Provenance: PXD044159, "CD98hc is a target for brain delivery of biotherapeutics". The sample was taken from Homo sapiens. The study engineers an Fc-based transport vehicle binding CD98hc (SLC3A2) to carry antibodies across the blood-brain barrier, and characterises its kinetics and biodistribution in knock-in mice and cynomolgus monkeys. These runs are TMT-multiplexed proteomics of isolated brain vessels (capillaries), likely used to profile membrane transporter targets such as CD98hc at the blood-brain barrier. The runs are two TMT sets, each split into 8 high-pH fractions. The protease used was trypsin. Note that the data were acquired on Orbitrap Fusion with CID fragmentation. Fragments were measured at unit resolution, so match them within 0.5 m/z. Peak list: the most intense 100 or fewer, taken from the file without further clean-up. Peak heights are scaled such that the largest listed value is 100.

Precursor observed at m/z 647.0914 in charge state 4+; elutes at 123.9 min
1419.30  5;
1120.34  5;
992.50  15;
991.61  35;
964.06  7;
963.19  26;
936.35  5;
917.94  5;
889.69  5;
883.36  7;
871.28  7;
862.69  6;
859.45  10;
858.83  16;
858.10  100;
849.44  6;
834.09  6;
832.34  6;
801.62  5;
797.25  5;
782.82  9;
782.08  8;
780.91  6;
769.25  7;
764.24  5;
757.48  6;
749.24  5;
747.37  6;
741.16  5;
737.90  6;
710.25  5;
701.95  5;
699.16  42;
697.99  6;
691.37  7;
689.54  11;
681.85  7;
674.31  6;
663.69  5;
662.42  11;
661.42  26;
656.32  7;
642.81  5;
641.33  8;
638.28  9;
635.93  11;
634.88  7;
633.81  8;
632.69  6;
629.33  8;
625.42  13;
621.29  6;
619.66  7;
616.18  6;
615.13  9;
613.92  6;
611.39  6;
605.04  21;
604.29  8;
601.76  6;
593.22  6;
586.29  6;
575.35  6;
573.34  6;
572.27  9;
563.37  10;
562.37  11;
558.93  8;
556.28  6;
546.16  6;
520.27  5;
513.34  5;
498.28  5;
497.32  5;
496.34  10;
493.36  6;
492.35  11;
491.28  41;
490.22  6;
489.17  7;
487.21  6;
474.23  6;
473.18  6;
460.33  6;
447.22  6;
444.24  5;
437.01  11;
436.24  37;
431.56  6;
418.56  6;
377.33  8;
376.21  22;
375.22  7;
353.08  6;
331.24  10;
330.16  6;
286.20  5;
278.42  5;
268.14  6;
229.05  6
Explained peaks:
- y4(2+), 331.24
- y1, 376.21
- y6(2+), 436.24
- b2, 444.24
- a3, 487.21
- y2, 491.28
- y2 M+1, 492.35
- y3, 604.29
- y4, 661.42
- y5-NH3, 757.48
- y13(2+), 834.09
- b14(2+), 858.10
- b16(2+), 963.19
- b17(2+), 991.61
Call: (tmt)-DVAFTVGEGEDHDIPIGIDK(tmt)
Posterior probability: 99%
Elemental formula: C109[13C]8H183N25[15N]2O38; Bonds covered: 7 of 19; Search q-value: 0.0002; Neutral mass: 2584.336 Da; Order not shown by the fragments: D1-V2, A3-G7, E8-I14, P15-I16